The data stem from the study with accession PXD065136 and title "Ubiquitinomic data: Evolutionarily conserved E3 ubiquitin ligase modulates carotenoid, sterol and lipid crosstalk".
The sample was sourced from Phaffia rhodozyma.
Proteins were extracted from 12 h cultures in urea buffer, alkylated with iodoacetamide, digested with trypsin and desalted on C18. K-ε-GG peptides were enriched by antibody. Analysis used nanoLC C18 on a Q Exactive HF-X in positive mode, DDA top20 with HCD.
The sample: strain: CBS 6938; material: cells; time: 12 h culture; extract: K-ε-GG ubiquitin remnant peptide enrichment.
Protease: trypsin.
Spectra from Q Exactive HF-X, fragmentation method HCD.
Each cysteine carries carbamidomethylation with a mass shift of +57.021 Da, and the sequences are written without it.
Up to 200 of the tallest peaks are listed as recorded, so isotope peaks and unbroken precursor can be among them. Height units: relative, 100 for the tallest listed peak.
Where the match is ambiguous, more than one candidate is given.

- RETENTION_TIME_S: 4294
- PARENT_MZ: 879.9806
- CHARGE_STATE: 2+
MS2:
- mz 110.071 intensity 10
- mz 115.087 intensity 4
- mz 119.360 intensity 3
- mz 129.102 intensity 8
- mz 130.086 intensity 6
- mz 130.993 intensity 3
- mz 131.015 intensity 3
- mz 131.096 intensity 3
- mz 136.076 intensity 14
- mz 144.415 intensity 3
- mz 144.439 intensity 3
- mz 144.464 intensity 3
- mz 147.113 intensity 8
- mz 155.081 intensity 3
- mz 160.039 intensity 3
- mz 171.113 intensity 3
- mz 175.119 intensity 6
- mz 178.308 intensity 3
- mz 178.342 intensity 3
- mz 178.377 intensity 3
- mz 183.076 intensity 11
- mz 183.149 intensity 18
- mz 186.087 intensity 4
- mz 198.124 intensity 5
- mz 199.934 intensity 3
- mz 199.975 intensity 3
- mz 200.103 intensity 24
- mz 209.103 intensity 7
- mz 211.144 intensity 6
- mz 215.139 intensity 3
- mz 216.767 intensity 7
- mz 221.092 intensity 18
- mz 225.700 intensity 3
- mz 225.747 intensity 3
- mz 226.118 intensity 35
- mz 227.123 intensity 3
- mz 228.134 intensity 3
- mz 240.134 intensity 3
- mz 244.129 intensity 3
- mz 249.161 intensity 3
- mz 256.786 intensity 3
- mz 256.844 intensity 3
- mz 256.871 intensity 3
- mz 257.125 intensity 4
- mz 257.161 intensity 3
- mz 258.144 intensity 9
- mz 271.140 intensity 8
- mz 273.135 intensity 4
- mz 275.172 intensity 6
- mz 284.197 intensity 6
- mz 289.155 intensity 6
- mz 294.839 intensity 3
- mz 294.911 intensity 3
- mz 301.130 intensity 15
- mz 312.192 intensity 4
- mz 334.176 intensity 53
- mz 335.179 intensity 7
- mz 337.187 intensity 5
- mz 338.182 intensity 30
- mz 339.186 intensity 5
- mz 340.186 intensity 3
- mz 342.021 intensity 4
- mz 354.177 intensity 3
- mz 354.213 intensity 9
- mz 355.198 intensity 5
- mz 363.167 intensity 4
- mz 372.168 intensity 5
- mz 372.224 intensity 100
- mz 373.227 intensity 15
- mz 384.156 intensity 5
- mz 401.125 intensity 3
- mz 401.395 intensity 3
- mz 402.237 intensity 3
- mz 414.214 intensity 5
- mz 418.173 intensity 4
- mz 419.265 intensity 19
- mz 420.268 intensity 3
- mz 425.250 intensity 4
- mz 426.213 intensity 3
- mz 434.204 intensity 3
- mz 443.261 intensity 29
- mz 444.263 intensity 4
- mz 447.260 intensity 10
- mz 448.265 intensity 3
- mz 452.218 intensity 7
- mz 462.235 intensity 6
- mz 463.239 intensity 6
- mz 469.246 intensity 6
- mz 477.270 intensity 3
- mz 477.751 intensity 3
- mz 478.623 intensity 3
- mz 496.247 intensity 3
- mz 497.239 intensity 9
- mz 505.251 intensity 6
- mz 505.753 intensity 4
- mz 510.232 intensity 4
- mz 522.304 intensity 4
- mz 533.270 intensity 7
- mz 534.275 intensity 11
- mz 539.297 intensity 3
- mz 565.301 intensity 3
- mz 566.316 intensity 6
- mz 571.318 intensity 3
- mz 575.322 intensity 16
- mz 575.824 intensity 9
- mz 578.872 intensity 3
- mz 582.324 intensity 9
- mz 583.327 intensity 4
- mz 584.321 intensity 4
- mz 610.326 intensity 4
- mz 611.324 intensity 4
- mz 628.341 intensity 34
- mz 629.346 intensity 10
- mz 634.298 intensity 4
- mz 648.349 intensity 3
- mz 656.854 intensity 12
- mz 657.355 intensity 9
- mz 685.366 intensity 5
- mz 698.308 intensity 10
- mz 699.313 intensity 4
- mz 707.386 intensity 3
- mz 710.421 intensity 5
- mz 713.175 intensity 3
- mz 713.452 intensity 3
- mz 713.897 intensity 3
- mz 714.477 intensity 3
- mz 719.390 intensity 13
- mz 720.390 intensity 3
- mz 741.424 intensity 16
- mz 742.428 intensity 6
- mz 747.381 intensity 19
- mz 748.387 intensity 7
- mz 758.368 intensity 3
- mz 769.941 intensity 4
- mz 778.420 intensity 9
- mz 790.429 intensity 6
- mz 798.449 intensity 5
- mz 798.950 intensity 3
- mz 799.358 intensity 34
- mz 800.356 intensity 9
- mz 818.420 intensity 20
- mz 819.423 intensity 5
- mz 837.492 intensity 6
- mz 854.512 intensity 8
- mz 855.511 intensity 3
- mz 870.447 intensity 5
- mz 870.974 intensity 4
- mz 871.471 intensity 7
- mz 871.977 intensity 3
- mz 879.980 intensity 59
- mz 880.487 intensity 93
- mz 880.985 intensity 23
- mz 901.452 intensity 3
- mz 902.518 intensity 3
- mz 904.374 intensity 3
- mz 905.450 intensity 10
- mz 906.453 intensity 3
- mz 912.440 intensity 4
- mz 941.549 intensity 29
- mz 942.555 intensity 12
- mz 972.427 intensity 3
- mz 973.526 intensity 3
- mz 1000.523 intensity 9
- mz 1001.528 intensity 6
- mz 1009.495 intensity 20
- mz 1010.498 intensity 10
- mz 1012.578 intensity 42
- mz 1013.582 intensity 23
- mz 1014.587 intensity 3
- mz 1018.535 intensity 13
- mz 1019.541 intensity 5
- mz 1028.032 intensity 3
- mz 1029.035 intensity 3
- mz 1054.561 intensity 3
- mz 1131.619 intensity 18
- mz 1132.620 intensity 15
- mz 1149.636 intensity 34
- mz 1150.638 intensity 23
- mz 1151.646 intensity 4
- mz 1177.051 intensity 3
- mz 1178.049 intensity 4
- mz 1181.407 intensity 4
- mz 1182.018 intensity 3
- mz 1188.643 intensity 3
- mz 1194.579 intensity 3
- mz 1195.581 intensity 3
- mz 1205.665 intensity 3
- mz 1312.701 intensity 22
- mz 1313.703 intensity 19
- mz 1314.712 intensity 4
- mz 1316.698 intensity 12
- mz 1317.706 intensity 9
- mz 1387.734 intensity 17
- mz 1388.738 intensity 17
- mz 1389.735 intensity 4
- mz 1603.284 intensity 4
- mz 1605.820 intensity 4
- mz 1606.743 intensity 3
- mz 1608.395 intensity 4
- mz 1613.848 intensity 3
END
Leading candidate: YGLIYHASLIGQAPQK
Match probability: 99%
Runners-up: none
Modifications: none
Elemental formula: C82H127N21O22
Calculated monoisotopic mass: 1757.9465 Da
Mass error: +0.1 ppm
Share of listed intensity explained: 70%
Backbone bonds with an ion: 15 of 15
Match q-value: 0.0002
From protein: Nucleolar protein 58 (A0A0F7SHJ1)
Identified fragments: 110.071 is imm. H | 129.102 is y1-H2O+ | 130.086 is y1-NH3+ | 136.076 is imm. Y | 147.113 is y1+ | 171.113 is internal-GL | 186.087 is internal-GQ | 198.124 is internal-PQ-CO | 200.103 is internal-QA | 209.103 is internal-HA | 221.092 is b2+ | 226.118 is internal-PQ | 227.123 is internal-PQ iso1 | 257.125 is internal-GQA | 257.161 is y2-H2O+ | 258.144 is y2-NH3+ | 273.135 is internal-YH-CO | 275.172 is y2+ | 284.197 is internal-GLI | 301.130 is internal-YH | 334.176 is b3+ | 335.179 is b3+ iso1 | 354.177 is internal-GQAP | 354.213 is y3-H2O+ | 355.198 is y3-NH3+ | 372.168 is internal-YHA | 372.224 is y3+ | 373.227 is y3+ iso1 | 414.214 is internal-IYH | 419.265 is a4+ | 420.268 is a4+ iso1 | 425.250 is y4-H2O+ | 443.261 is y4+ | 444.263 is y4+ iso1 | 447.260 is b4+ | 448.265 is b4+ iso1 | 566.316 is b10++ | 571.318 is y5+ | 575.322 is y11++ | 575.824 is y11++ iso1 | 582.324 is a5+ | 583.327 is a5+ iso1 | 610.326 is b5+ | 628.341 is y6+ | 629.346 is y6+ iso1 | 656.854 is y12++ | 657.355 is y12++ iso1 | 685.366 is b13-H2O++ | 719.390 is a6+ | 720.390 is a6+ iso1 | 741.424 is y7+ | 742.428 is y7+ iso1 | 747.381 is b6+ | 748.387 is b6+ iso1 | 769.941 is y14++ | 790.429 is a7+ | 798.449 is y15++ | 798.950 is y15++ iso1 | 818.420 is b7+ | 819.423 is b7+ iso1 | 854.512 is y8+ | 855.511 is y8+ iso1 | 870.974 is precursor-H2O++ | 871.471 is precursor-NH3++ | 871.977 is precursor-NH3++ iso1 | 879.980 is precursor++ | 880.487 is precursor++ iso1 | 880.985 is precursor++ iso2 | 905.450 is b8+ | 906.453 is b8+ iso1 | 941.549 is y9+ | 942.555 is y9+ iso1 | 1000.523 is b9-H2O+ | 1001.528 is b9-H2O+ iso1 | 1012.578 is y10+ | 1013.582 is y10+ iso1 | 1014.587 is y10+ iso2 | 1018.535 is b9+ | 1019.541 is b9+ iso1 | 1131.619 is b10+ | 1132.620 is b10+ iso1 | 1149.636 is y11+ | 1150.638 is y11+ iso1 | 1151.646 is y11+ iso2 | 1188.643 is b11+ | 1312.701 is y12+ | 1313.703 is y12+ iso1 | 1314.712 is y12+ iso2 | 1316.698 is b12+ | 1317.706 is b12+ iso1 | 1387.734 is b13+ | 1388.738 is b13+ iso1 | 1389.735 is b13+ iso2